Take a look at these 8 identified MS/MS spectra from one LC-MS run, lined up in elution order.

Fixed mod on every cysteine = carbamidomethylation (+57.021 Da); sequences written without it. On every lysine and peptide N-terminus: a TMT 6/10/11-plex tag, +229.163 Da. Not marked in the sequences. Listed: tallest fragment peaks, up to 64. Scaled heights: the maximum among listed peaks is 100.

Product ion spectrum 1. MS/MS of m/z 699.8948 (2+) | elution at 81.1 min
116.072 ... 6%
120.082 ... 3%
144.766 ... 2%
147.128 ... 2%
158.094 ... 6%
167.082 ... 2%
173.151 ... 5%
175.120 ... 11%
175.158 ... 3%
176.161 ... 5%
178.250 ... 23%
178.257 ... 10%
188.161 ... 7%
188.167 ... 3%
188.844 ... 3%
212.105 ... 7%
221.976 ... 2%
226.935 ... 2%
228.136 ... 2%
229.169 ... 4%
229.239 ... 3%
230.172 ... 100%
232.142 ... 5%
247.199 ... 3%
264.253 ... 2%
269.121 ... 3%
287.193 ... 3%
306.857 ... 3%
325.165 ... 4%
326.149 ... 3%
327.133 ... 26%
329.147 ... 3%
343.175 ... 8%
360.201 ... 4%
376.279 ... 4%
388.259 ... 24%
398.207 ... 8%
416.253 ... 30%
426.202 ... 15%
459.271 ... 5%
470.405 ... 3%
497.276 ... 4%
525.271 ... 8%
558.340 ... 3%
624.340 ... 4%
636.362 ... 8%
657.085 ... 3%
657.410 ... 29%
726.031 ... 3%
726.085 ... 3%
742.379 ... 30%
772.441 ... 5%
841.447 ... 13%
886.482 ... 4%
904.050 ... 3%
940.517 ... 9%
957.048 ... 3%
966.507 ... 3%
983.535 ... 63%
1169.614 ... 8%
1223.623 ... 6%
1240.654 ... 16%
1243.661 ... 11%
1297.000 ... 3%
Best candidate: WPNDVVVQGR
Estimated probability: 99%
Calculated monoisotopic mass: 1397.7618 Da; Organism: Desulfitobacterium hafniense
Annotation:
116.072 ... 6% "n/a"
120.082 ... 3% "n/a"
144.766 ... 2% "n/a"
147.128 ... 2% "n/a"
158.094 ... 6% "y1-NH3"
167.082 ... 2% "n/a"
173.151 ... 5% "n/a"
175.120 ... 11% "y1"
175.158 ... 3% "n/a"
176.161 ... 5% "n/a"
178.250 ... 23% "n/a"
178.257 ... 10% "n/a"
188.161 ... 7% "n/a"
188.167 ... 3% "n/a"
188.844 ... 3% "n/a"
212.105 ... 7% "int. PN"
221.976 ... 2% "n/a"
226.935 ... 2% "n/a"
228.136 ... 2% "int. VQ"
229.169 ... 4% "n/a"
229.239 ... 3% "n/a"
230.172 ... 100% "tag ion"
232.142 ... 5% "y2"
247.199 ... 3% "n/a"
264.253 ... 2% "n/a"
269.121 ... 3% "n/a"
287.193 ... 3% "n/a"
306.857 ... 3% "n/a"
325.165 ... 4% "n/a"
326.149 ... 3% "n/a"
327.133 ... 26% "int. PND"
329.147 ... 3% "int. NDV"
343.175 ... 8% "y3-NH3"
360.201 ... 4% "y3"
376.279 ... 4% "n/a"
388.259 ... 24% "a1"
398.207 ... 8% "n/a"
416.253 ... 30% "b1"
426.202 ... 15% "int. PNDV"
459.271 ... 5% "y4"
470.405 ... 3% "n/a"
497.276 ... 4% "n/a"
525.271 ... 8% "int. PNDVV"
558.340 ... 3% "y5"
624.340 ... 4% "int. PNDVVV"
636.362 ... 8% "n/a"
657.085 ... 3% "n/a"
657.410 ... 29% "y6"
726.031 ... 3% "n/a"
726.085 ... 3% "n/a"
742.379 ... 30% "b4"
772.441 ... 5% "y7"
841.447 ... 13% "b5"
886.482 ... 4% "y8"
904.050 ... 3% "n/a"
940.517 ... 9% "b6"
957.048 ... 3% "n/a"
966.507 ... 3% "y9-NH3"
983.535 ... 63% "y9"
1169.614 ... 8% "n/a"
1223.623 ... 6% "n/a"
1240.654 ... 16% "n/a"
1243.661 ... 11% "n/a"
1297.000 ... 3% "n/a"

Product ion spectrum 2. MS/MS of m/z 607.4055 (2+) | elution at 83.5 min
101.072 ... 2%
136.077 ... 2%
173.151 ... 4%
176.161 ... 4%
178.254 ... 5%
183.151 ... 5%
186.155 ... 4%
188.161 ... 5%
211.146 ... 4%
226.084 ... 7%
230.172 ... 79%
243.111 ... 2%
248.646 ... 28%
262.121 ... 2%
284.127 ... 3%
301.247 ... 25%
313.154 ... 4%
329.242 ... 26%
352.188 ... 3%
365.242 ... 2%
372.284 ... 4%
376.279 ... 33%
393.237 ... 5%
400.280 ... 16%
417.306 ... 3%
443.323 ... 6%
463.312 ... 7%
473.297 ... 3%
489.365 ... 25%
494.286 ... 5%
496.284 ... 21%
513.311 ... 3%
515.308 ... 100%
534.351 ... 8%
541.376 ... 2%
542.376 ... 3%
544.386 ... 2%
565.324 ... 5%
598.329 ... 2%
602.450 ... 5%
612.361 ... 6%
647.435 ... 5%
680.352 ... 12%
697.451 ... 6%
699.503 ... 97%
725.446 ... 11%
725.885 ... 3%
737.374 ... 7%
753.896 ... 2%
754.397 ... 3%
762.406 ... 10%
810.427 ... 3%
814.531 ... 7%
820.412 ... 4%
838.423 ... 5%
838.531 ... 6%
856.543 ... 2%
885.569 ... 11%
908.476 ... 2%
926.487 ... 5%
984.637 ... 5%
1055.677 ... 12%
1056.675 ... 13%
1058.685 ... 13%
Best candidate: VADPILK
Estimated probability: 99%
Calculated monoisotopic mass: 1212.7848 Da; Organism: Desulfitobacterium hafniense
Annotation:
101.072 ... 2% "n/a"
136.077 ... 2% "n/a"
173.151 ... 4% "n/a"
176.161 ... 4% "n/a"
178.254 ... 5% "n/a"
183.151 ... 5% "int. PI-CO"
186.155 ... 4% "n/a"
188.161 ... 5% "n/a"
211.146 ... 4% "int. PI"
226.084 ... 7% "n/a"
230.172 ... 79% "tag ion"
243.111 ... 2% "n/a"
248.646 ... 28% "n/a"
262.121 ... 2% "n/a"
284.127 ... 3% "int. ADP"
301.247 ... 25% "a1"
313.154 ... 4% "n/a"
329.242 ... 26% "b1"
352.188 ... 3% "n/a"
365.242 ... 2% "n/a"
372.284 ... 4% "a2"
376.279 ... 33% "y1"
393.237 ... 5% "n/a"
400.280 ... 16% "b2"
417.306 ... 3% "n/a"
443.323 ... 6% "n/a"
463.312 ... 7% "n/a"
473.297 ... 3% "n/a"
489.365 ... 25% "y2"
494.286 ... 5% "n/a"
496.284 ... 21% "n/a"
513.311 ... 3% "n/a"
515.308 ... 100% "b3"
534.351 ... 8% "n/a"
541.376 ... 2% "n/a"
542.376 ... 3% "n/a"
544.386 ... 2% "n/a"
565.324 ... 5% "n/a"
598.329 ... 2% "n/a"
602.450 ... 5% "y3"
612.361 ... 6% "b4"
647.435 ... 5% "n/a"
680.352 ... 12% "n/a"
697.451 ... 6% "a5"
699.503 ... 97% "y4"
725.446 ... 11% "b5"
725.885 ... 3% "n/a"
737.374 ... 7% "n/a"
753.896 ... 2% "n/a"
754.397 ... 3% "n/a"
762.406 ... 10% "n/a"
810.427 ... 3% "n/a"
814.531 ... 7% "y5"
820.412 ... 4% "n/a"
838.423 ... 5% "n/a"
838.531 ... 6% "b6"
856.543 ... 2% "n/a"
885.569 ... 11% "y6"
908.476 ... 2% "n/a"
926.487 ... 5% "n/a"
984.637 ... 5% "n/a"
1055.677 ... 12% "n/a"
1056.675 ... 13% "n/a"
1058.685 ... 13% "n/a"

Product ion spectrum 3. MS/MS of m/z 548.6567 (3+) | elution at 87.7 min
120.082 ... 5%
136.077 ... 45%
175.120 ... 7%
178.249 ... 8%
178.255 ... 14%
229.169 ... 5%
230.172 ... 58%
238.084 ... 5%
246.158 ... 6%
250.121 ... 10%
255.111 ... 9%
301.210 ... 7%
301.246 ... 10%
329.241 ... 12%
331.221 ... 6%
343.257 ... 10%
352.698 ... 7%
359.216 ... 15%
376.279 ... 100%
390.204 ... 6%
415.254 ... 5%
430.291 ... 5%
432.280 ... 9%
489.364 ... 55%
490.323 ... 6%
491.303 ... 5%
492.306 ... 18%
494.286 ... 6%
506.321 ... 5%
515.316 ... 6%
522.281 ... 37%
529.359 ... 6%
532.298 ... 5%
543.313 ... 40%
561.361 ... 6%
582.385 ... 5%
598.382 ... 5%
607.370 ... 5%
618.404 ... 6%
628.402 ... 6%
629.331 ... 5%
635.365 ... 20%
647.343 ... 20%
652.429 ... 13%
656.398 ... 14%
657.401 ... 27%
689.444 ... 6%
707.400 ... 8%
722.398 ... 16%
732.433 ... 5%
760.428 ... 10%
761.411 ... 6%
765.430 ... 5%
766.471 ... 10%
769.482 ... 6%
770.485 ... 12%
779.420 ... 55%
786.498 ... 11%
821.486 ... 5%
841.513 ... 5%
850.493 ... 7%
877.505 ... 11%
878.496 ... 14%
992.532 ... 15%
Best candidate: EYISGVNYIK
Estimated probability: 99%
Calculated monoisotopic mass: 1642.9336 Da; Organism: Desulfitobacterium hafniense
Annotation:
120.082 ... 5% "n/a"
136.077 ... 45% "imm Y"
175.120 ... 7% "n/a"
178.249 ... 8% "n/a"
178.255 ... 14% "n/a"
229.169 ... 5% "n/a"
230.172 ... 58% "tag ion"
238.084 ... 5% "n/a"
246.158 ... 6% "n/a"
250.121 ... 10% "n/a"
255.111 ... 9% "n/a"
301.210 ... 7% "n/a"
301.246 ... 10% "n/a"
329.241 ... 12% "n/a"
331.221 ... 6% "a1"
343.257 ... 10% "n/a"
352.698 ... 7% "n/a"
359.216 ... 15% "b1"
376.279 ... 100% "y1"
390.204 ... 6% "n/a"
415.254 ... 5% "n/a"
430.291 ... 5% "n/a"
432.280 ... 9% "n/a"
489.364 ... 55% "y2"
490.323 ... 6% "n/a"
491.303 ... 5% "n/a"
492.306 ... 18% "n/a"
494.286 ... 6% "a2"
506.321 ... 5% "n/a"
515.316 ... 6% "n/a"
522.281 ... 37% "b2"
529.359 ... 6% "n/a"
532.298 ... 5% "n/a"
543.313 ... 40% "n/a"
561.361 ... 6% "n/a"
582.385 ... 5% "n/a"
598.382 ... 5% "n/a"
607.370 ... 5% "a3"
618.404 ... 6% "n/a"
628.402 ... 6% "n/a"
629.331 ... 5% "n/a"
635.365 ... 20% "b3"
647.343 ... 20% "n/a"
652.429 ... 13% "y3"
656.398 ... 14% "n/a"
657.401 ... 27% "n/a"
689.444 ... 6% "n/a"
707.400 ... 8% "n/a"
722.398 ... 16% "b4"
732.433 ... 5% "n/a"
760.428 ... 10% "n/a"
761.411 ... 6% "b5-H2O"
765.430 ... 5% "n/a"
766.471 ... 10% "y4"
769.482 ... 6% "n/a"
770.485 ... 12% "n/a"
779.420 ... 55% "b5"
786.498 ... 11% "n/a"
821.486 ... 5% "n/a"
841.513 ... 5% "n/a"
850.493 ... 7% "a6"
877.505 ... 11% "n/a"
878.496 ... 14% "b6"
992.532 ... 15% "b7"

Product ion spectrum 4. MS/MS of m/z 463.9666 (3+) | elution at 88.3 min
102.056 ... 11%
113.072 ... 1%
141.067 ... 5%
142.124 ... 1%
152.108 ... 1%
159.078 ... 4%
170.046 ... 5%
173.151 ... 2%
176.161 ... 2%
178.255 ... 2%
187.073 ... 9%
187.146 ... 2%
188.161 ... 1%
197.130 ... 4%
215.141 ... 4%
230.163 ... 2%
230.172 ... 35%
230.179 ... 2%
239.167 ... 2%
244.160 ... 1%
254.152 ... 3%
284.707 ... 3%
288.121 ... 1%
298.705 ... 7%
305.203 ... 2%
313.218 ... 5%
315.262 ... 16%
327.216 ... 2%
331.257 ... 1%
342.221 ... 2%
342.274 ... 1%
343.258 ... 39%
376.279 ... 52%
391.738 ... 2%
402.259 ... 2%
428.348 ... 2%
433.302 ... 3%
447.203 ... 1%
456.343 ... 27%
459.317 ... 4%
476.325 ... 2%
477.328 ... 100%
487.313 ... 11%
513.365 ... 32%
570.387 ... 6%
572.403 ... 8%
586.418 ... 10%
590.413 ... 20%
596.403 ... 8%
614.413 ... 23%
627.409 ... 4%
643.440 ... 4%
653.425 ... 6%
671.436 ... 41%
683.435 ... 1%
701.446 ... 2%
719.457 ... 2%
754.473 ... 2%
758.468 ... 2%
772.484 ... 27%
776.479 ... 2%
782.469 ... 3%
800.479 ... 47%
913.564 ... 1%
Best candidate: ILGTGELTK
Estimated probability: 99%
Calculated monoisotopic mass: 1388.8645 Da; Organism: Desulfitobacterium hafniense
Annotation:
102.056 ... 11% "imm E"
113.072 ... 1% "n/a"
141.067 ... 5% "int. GT-H2O"
142.124 ... 1% "n/a"
152.108 ... 1% "n/a"
159.078 ... 4% "int. GT"
170.046 ... 5% "n/a"
173.151 ... 2% "n/a"
176.161 ... 2% "n/a"
178.255 ... 2% "n/a"
187.073 ... 9% "int. GE"
187.146 ... 2% "int. LT-CO"
188.161 ... 1% "n/a"
197.130 ... 4% "int. LT-H2O"
215.141 ... 4% "int. LT"
230.163 ... 2% "y2-H2O++"
230.172 ... 35% "tag ion"
230.179 ... 2% "n/a"
239.167 ... 2% "y2++"
244.160 ... 1% "n/a"
254.152 ... 3% "n/a"
284.707 ... 3% "n/a"
288.121 ... 1% "int. TGE"
298.705 ... 7% "n/a"
305.203 ... 2% "n/a"
313.218 ... 5% "n/a"
315.262 ... 16% "a1"
327.216 ... 2% "n/a"
331.257 ... 1% "n/a"
342.221 ... 2% "n/a"
342.274 ... 1% "n/a"
343.258 ... 39% "b1"
376.279 ... 52% "y1"
391.738 ... 2% "n/a"
402.259 ... 2% "n/a"
428.348 ... 2% "a2"
433.302 ... 3% "n/a"
447.203 ... 1% "n/a"
456.343 ... 27% "b2"
459.317 ... 4% "y2-H2O"
476.325 ... 2% "n/a"
477.328 ... 100% "y2"
487.313 ... 11% "n/a"
513.365 ... 32% "b3"
570.387 ... 6% "n/a"
572.403 ... 8% "y3-H2O"
586.418 ... 10% "a4"
590.413 ... 20% "y3"
596.403 ... 8% "b4-H2O"
614.413 ... 23% "b4"
627.409 ... 4% "n/a"
643.440 ... 4% "a5"
653.425 ... 6% "b5-H2O"
671.436 ... 41% "b5"
683.435 ... 1% "n/a"
701.446 ... 2% "y4-H2O"
719.457 ... 2% "y4"
754.473 ... 2% "n/a"
758.468 ... 2% "y5-H2O"
772.484 ... 27% "a6"
776.479 ... 2% "y5"
782.469 ... 3% "b6-H2O"
800.479 ... 47% "b6"
913.564 ... 1% "b7"

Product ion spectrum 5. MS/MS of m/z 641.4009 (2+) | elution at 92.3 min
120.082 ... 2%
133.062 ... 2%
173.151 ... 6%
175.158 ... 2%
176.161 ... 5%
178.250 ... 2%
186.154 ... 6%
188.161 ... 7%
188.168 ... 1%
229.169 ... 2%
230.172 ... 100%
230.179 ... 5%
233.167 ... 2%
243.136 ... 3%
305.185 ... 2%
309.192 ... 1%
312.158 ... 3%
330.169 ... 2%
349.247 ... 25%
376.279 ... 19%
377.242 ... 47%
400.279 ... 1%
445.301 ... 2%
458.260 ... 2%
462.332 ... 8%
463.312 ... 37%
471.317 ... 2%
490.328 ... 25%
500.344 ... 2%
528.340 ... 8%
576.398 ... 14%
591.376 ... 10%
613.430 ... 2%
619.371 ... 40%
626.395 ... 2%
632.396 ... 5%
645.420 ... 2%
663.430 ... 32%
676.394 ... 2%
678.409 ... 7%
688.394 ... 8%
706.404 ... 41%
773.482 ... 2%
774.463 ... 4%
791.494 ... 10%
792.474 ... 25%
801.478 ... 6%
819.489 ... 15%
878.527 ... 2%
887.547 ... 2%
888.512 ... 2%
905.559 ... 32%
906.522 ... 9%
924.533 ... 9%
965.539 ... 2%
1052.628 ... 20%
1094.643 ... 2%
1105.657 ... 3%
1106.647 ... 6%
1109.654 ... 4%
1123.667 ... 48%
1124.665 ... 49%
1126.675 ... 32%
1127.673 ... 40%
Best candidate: FLESISK
Estimated probability: 99%
Calculated monoisotopic mass: 1280.7746 Da; Organism: Desulfitobacterium hafniense
Annotation:
120.082 ... 2% "imm F"
133.062 ... 2% "n/a"
173.151 ... 6% "n/a"
175.158 ... 2% "n/a"
176.161 ... 5% "n/a"
178.250 ... 2% "n/a"
186.154 ... 6% "n/a"
188.161 ... 7% "n/a"
188.168 ... 1% "n/a"
229.169 ... 2% "n/a"
230.172 ... 100% "tag ion"
230.179 ... 5% "n/a"
233.167 ... 2% "n/a"
243.136 ... 3% "int. LE"
305.185 ... 2% "n/a"
309.192 ... 1% "n/a"
312.158 ... 3% "int. LES-H2O"
330.169 ... 2% "int. LES"
349.247 ... 25% "a1"
376.279 ... 19% "y1"
377.242 ... 47% "b1"
400.279 ... 1% "n/a"
445.301 ... 2% "y2-H2O"
458.260 ... 2% "n/a"
462.332 ... 8% "a2"
463.312 ... 37% "y2"
471.317 ... 2% "n/a"
490.328 ... 25% "b2"
500.344 ... 2% "n/a"
528.340 ... 8% "n/a"
576.398 ... 14% "y3"
591.376 ... 10% "a3"
613.430 ... 2% "n/a"
619.371 ... 40% "b3"
626.395 ... 2% "n/a"
632.396 ... 5% "precursor-H2O++"
645.420 ... 2% "y4-H2O"
663.430 ... 32% "y4"
676.394 ... 2% "n/a"
678.409 ... 7% "a4"
688.394 ... 8% "b4-H2O"
706.404 ... 41% "b4"
773.482 ... 2% "n/a"
774.463 ... 4% "y5-H2O"
791.494 ... 10% "a5"
792.474 ... 25% "y5"
801.478 ... 6% "b5-H2O"
819.489 ... 15% "b5"
878.527 ... 2% "a6"
887.547 ... 2% "y6-H2O"
888.512 ... 2% "b6-H2O"
905.559 ... 32% "y6"
906.522 ... 9% "b6"
924.533 ... 9% "n/a"
965.539 ... 2% "n/a"
1052.628 ... 20% "n/a"
1094.643 ... 2% "n/a"
1105.657 ... 3% "n/a"
1106.647 ... 6% "n/a"
1109.654 ... 4% "n/a"
1123.667 ... 48% "n/a"
1124.665 ... 49% "n/a"
1126.675 ... 32% "n/a"
1127.673 ... 40% "n/a"

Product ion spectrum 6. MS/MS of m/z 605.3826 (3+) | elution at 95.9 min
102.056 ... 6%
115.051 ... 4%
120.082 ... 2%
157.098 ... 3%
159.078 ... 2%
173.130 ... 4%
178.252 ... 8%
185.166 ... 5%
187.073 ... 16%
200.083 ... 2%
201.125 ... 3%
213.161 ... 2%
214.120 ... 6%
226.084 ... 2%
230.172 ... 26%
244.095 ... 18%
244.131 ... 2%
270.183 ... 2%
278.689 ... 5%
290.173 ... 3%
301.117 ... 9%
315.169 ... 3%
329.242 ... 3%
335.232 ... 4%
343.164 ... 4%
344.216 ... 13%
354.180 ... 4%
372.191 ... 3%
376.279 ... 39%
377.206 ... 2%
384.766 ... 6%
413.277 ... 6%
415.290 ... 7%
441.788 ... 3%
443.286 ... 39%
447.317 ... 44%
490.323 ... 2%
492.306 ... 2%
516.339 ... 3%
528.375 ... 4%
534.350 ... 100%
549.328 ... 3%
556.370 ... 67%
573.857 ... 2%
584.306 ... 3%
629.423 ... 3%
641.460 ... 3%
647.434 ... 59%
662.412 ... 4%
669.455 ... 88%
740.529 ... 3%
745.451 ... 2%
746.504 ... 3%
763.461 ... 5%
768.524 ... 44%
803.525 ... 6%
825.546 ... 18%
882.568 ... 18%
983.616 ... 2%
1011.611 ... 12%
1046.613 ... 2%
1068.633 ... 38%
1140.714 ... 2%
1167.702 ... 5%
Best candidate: NVIIVGGEGVISAK
Estimated probability: 99%
Calculated monoisotopic mass: 1813.1079 Da; Organism: Desulfitobacterium hafniense
Annotation:
102.056 ... 6% "imm E"
115.051 ... 4% "int. GG"
120.082 ... 2% "n/a"
157.098 ... 3% "int. VG"
159.078 ... 2% "int. SA"
173.130 ... 4% "int. IS-CO"
178.252 ... 8% "n/a"
185.166 ... 5% "int. VI-CO"
187.073 ... 16% "int. GE"
200.083 ... 2% "n/a"
201.125 ... 3% "int. IS"
213.161 ... 2% "int. VI"
214.120 ... 6% "int. VGG"
226.084 ... 2% "int. GGE-H2O"
230.172 ... 26% "tag ion"
244.095 ... 18% "int. GGE"
244.131 ... 2% "n/a"
270.183 ... 2% "int. IVG"
278.689 ... 5% "n/a"
290.173 ... 3% "n/a"
301.117 ... 9% "int. GGEG"
315.169 ... 3% "n/a"
329.242 ... 3% "n/a"
335.232 ... 4% "n/a"
343.164 ... 4% "int. VGGE"
344.216 ... 13% "b1"
354.180 ... 4% "n/a"
372.191 ... 3% "n/a"
376.279 ... 39% "y1"
377.206 ... 2% "n/a"
384.766 ... 6% "n/a"
413.277 ... 6% "n/a"
415.290 ... 7% "a2"
441.788 ... 3% "n/a"
443.286 ... 39% "b2"
447.317 ... 44% "y2"
490.323 ... 2% "n/a"
492.306 ... 2% "n/a"
516.339 ... 3% "y3-H2O"
528.375 ... 4% "a3"
534.350 ... 100% "y3"
549.328 ... 3% "n/a"
556.370 ... 67% "b3"
573.857 ... 2% "n/a"
584.306 ... 3% "n/a"
629.423 ... 3% "y4-H2O"
641.460 ... 3% "a4"
647.434 ... 59% "y4"
662.412 ... 4% "n/a"
669.455 ... 88% "b4"
740.529 ... 3% "a5"
745.451 ... 2% "n/a"
746.504 ... 3% "y5"
763.461 ... 5% "n/a"
768.524 ... 44% "b5"
803.525 ... 6% "y6"
825.546 ... 18% "b6"
882.568 ... 18% "b7"
983.616 ... 2% "a8"
1011.611 ... 12% "b8"
1046.613 ... 2% "y9"
1068.633 ... 38% "b9"
1140.714 ... 2% "n/a"
1167.702 ... 5% "b10"

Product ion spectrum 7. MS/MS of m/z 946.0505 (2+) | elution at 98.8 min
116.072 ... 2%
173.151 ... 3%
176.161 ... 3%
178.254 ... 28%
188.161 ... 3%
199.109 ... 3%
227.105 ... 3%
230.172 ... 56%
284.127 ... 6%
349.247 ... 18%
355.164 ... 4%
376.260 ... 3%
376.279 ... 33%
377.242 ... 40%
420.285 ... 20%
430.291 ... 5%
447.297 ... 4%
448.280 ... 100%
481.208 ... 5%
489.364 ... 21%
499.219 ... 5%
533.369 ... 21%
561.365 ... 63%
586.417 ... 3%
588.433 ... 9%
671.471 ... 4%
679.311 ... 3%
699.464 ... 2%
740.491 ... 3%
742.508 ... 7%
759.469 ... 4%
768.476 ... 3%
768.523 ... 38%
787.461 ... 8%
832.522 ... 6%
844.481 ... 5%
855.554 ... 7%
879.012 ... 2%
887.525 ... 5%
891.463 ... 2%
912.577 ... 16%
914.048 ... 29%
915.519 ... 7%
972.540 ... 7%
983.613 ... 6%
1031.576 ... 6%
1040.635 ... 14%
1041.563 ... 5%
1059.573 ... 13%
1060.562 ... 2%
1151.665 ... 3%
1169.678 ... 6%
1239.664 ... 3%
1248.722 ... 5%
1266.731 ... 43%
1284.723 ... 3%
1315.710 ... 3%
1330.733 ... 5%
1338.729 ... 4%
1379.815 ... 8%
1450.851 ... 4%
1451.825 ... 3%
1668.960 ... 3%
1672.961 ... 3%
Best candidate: FALPEGAGSPM[Oxidation]VLK
Estimated probability: 99%
Calculated monoisotopic mass: 1890.0691 Da; Organism: Desulfitobacterium hafniense
Annotation:
116.072 ... 2% "n/a"
173.151 ... 3% "n/a"
176.161 ... 3% "n/a"
178.254 ... 28% "n/a"
188.161 ... 3% "n/a"
199.109 ... 3% "int. PE-CO"
227.105 ... 3% "int. PE"
230.172 ... 56% "tag ion"
284.127 ... 6% "int. PEG"
349.247 ... 18% "a1"
355.164 ... 4% "int. PEGA"
376.260 ... 3% "n/a"
376.279 ... 33% "y1"
377.242 ... 40% "b1"
420.285 ... 20% "a2"
430.291 ... 5% "n/a"
447.297 ... 4% "n/a"
448.280 ... 100% "b2"
481.208 ... 5% "n/a"
489.364 ... 21% "y2"
499.219 ... 5% "int. PEGAGS"
533.369 ... 21% "a3"
561.365 ... 63% "b3"
586.417 ... 3% "n/a"
588.433 ... 9% "y3"
671.471 ... 4% "y4-CH4SO"
679.311 ... 3% "n/a"
699.464 ... 2% "n/a"
740.491 ... 3% "n/a"
742.508 ... 7% "n/a"
759.469 ... 4% "a5"
768.476 ... 3% "n/a"
768.523 ... 38% "y5-CH4SO"
787.461 ... 8% "b5"
832.522 ... 6% "y5"
844.481 ... 5% "b6"
855.554 ... 7% "y6-CH4SO"
879.012 ... 2% "n/a"
887.525 ... 5% "a7"
891.463 ... 2% "n/a"
912.577 ... 16% "y7-CH4SO"
914.048 ... 29% "precursor-CH4SO++"
915.519 ... 7% "b7"
972.540 ... 7% "b8"
983.613 ... 6% "y8-CH4SO"
1031.576 ... 6% "a9"
1040.635 ... 14% "y9-CH4SO"
1041.563 ... 5% "b9-H2O"
1059.573 ... 13% "b9"
1060.562 ... 2% "n/a"
1151.665 ... 3% "n/a"
1169.678 ... 6% "y10-CH4SO"
1239.664 ... 3% "b11-CH4SO"
1248.722 ... 5% "n/a"
1266.731 ... 43% "y11-CH4SO"
1284.723 ... 3% "n/a"
1315.710 ... 3% "n/a"
1330.733 ... 5% "y11"
1338.729 ... 4% "b12-CH4SO"
1379.815 ... 8% "y12-CH4SO"
1450.851 ... 4% "y13-CH4SO"
1451.825 ... 3% "b13-CH4SO"
1668.960 ... 3% "n/a"
1672.961 ... 3% "n/a"

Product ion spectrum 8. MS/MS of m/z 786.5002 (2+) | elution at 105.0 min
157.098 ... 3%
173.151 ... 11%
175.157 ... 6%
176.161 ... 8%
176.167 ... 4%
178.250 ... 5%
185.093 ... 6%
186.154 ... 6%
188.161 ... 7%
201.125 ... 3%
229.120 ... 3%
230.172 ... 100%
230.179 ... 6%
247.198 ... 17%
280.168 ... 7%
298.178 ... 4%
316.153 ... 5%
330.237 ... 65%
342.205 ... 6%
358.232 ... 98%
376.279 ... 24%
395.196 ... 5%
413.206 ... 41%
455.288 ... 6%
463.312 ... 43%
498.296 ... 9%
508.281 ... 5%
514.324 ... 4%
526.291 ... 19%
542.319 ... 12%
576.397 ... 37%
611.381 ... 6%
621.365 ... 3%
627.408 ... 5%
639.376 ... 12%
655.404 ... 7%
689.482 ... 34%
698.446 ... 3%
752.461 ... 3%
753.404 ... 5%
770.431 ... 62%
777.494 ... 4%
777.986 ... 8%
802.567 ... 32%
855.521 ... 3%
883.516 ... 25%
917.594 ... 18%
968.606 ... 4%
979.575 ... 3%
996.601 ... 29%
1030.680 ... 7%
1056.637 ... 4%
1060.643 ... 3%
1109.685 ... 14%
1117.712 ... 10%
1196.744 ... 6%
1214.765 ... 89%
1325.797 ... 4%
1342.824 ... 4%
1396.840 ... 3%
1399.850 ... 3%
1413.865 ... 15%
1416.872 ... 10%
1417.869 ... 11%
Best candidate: QPSLDILLSK
Estimated probability: 99%
Calculated monoisotopic mass: 1570.9700 Da; Organism: Desulfitobacterium hafniense
Annotation:
157.098 ... 3% "int. PS-CO"
173.151 ... 11% "n/a"
175.157 ... 6% "n/a"
176.161 ... 8% "n/a"
176.167 ... 4% "n/a"
178.250 ... 5% "n/a"
185.093 ... 6% "int. PS"
186.154 ... 6% "n/a"
188.161 ... 7% "n/a"
201.125 ... 3% "int. SL"
229.120 ... 3% "int. LD"
230.172 ... 100% "tag ion"
230.179 ... 6% "n/a"
247.198 ... 17% "n/a"
280.168 ... 7% "int. PSL-H2O"
298.178 ... 4% "int. PSL"
316.153 ... 5% "int. SLD"
330.237 ... 65% "a1"
342.205 ... 6% "int. LDI"
358.232 ... 98% "b1"
376.279 ... 24% "y1"
395.196 ... 5% "n/a"
413.206 ... 41% "int. PSLD"
455.288 ... 6% "b2"
463.312 ... 43% "y2"
498.296 ... 9% "n/a"
508.281 ... 5% "n/a"
514.324 ... 4% "a3"
526.291 ... 19% "int. PSLDI"
542.319 ... 12% "b3"
576.397 ... 37% "y3"
611.381 ... 6% "n/a"
621.365 ... 3% "n/a"
627.408 ... 5% "a4"
639.376 ... 12% "int. PSLDIL"
655.404 ... 7% "b4"
689.482 ... 34% "y4"
698.446 ... 3% "n/a"
752.461 ... 3% "n/a"
753.404 ... 5% "b5-NH3"
770.431 ... 62% "b5"
777.494 ... 4% "precursor-H2O++"
777.986 ... 8% "precursor-NH3++"
802.567 ... 32% "y5"
855.521 ... 3% "a6"
883.516 ... 25% "b6"
917.594 ... 18% "y6"
968.606 ... 4% "a7"
979.575 ... 3% "b7-NH3"
996.601 ... 29% "b7"
1030.680 ... 7% "y7"
1056.637 ... 4% "n/a"
1060.643 ... 3% "n/a"
1109.685 ... 14% "b8"
1117.712 ... 10% "y8"
1196.744 ... 6% "n/a"
1214.765 ... 89% "y9"
1325.797 ... 4% "n/a"
1342.824 ... 4% "n/a"
1396.840 ... 3% "n/a"
1399.850 ... 3% "n/a"
1413.865 ... 15% "n/a"
1416.872 ... 10% "n/a"
1417.869 ... 11% "n/a"

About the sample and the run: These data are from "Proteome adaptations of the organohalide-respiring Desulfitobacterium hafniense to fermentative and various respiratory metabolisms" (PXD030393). Origin (species): Desulfitobacterium hafniense DCB-2. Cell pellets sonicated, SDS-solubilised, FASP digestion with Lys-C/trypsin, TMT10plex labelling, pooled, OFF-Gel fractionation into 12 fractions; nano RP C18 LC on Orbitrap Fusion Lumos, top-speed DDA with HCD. Experimental condition: strain: DCB-2; material: cells; extract: OFF-Gel peptide fraction; fraction: 06. The enzyme used for digestion was trypsin. The peptide ions were fragmented by HCD; the mass spectrometer was Orbitrap Fusion Lumos.